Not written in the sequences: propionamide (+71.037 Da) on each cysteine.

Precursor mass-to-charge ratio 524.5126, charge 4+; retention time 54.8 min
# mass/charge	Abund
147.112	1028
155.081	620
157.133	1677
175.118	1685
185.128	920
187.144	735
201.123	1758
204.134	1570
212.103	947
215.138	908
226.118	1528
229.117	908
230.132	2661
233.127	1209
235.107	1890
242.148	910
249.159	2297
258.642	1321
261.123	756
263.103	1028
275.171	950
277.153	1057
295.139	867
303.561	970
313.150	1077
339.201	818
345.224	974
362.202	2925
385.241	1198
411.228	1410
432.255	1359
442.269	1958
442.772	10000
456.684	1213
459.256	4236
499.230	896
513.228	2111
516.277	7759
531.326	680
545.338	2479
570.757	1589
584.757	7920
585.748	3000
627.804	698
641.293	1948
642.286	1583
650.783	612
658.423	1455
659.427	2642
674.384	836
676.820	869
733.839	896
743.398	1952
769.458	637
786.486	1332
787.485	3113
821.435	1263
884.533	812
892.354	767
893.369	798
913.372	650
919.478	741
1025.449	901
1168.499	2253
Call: YIMDHHDIE(+14.02)IAGGLGPSAGK
Estimated probability: 0.90
Theoretical neutral mass: 2094.0204 Da | Mass error: +0.4 ppm | Intensity explained: 49% | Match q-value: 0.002 | Protein match: Alanine--glyoxylate aminotransferase (AGXT, A7MBF1) | Residues: 360-379 | Species: Bos taurus | Order taken from the database: Y1-I2, M3-D7
Fragment assignments:
147.112	y1
155.081	GP internal
157.133	IA-CO internal
185.128	IA internal
201.123	DI-CO internal
204.134	y2
229.117	DI internal
230.132	y5++
242.148	IAG internal
249.159	a2
258.642	y6++
275.171	y3
277.153	b2
313.150	GPSA internal
362.202	y4
456.684	b7++
459.256	y5
513.228	b8++
516.277	y6
584.757	b9++
641.293	b10++
676.820	b11++
733.839	b13++
743.398	y9
1025.449	b8
1168.499	b9

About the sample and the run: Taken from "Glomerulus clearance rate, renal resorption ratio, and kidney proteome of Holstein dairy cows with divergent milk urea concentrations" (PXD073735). The sample comes from Bos taurus. Experimental condition: strain: German Holstein; material: kidney cortex and medulla; medium: total mixed ration, 15% crude protein. Peptides were produced with trypsin as the protease. Run on Q Exactive HF.